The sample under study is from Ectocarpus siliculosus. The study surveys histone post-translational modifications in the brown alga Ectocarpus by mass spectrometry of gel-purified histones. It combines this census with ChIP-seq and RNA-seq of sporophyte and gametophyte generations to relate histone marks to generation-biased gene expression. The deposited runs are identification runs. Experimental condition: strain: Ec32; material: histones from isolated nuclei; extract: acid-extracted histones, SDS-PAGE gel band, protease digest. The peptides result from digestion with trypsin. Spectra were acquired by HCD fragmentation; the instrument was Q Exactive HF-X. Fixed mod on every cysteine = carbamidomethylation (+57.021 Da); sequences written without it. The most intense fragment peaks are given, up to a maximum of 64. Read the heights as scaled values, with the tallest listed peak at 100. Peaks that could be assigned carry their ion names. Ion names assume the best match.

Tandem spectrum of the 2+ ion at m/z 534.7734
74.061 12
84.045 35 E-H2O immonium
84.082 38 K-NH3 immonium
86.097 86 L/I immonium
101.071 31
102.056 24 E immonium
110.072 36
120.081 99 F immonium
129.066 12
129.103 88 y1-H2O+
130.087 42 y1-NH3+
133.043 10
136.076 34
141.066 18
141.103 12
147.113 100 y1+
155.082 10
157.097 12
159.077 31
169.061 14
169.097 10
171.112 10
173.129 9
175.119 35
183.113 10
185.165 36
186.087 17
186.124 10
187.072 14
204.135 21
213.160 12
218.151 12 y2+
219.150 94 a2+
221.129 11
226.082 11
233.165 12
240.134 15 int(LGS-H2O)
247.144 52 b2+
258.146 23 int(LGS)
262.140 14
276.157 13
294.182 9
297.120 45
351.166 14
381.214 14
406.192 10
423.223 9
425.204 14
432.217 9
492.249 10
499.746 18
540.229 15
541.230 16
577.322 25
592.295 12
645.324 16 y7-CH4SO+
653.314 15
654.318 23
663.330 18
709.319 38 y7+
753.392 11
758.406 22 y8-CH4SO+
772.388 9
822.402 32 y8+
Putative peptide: VFLGSM(+15.99)EAAK
Posterior probability: 90%
Elemental formula: C47H77N11O15S | Matched intensity: 51% | Protein match: Uncharacterized protein (Esi_0022_0051, D8LID8) | Residues: 27-36 | Organism: Ectocarpus siliculosus | Measured neutral mass: 1067.532 Da | Order not shown by the fragments: V1-F2, G4-A8